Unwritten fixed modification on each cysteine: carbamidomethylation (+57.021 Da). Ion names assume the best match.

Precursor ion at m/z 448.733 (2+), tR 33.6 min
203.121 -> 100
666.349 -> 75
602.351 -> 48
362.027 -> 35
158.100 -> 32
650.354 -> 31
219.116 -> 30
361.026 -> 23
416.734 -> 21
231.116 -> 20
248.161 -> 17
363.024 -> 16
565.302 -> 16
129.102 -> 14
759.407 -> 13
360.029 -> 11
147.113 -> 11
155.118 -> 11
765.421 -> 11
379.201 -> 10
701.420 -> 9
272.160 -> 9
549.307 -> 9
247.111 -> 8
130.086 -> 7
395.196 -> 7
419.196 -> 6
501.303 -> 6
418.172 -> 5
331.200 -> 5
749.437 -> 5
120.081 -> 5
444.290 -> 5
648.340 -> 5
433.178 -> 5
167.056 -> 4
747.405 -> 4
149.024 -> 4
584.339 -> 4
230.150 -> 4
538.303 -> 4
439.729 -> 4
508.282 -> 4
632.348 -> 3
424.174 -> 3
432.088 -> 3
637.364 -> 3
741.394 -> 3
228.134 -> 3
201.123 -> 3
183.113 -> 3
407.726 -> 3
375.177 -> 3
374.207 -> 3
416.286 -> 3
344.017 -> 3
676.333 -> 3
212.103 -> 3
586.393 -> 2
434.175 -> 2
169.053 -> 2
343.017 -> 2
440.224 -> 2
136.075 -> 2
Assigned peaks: 129.10 is y1-H2O, 130.09 is y1-NH3, 147.11 is y1, 203.12 is a2, 230.15 is y2-H2O, 231.12 is b2, 248.16 is y2, 272.16 is internal-TGL, 331.20 is y3-CH4SO, 374.21 is y7-H2O++, 395.20 is y3, 416.73 is precursor-CH4SO++, 419.20 is internal-TGLM[Oxidation], 439.73 is precursor-H2O++, 501.30 is y5-CH4SO, 508.28 is y4, 565.30 is y5, 602.35 is y6-CH4SO, 648.34 is y6-H2O, 666.35 is y6, 701.42 is y7-CH4SO, 747.41 is y7-H2O, 765.42 is y7
Possible identities:
* MVTGLM[Oxidation]TK (almost certain, 99%)
Elemental formula: C37H69N9O12S2
Bond coverage: 7 of 7
Source protein: Mitoguardin 2 (MIGA2, Q7L4E1)
Neutral mass: 895.451 Da
Order not fixed by the main ion series: none

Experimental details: Material from Homo sapiens was analysed. Ion dissociation was performed by HCD.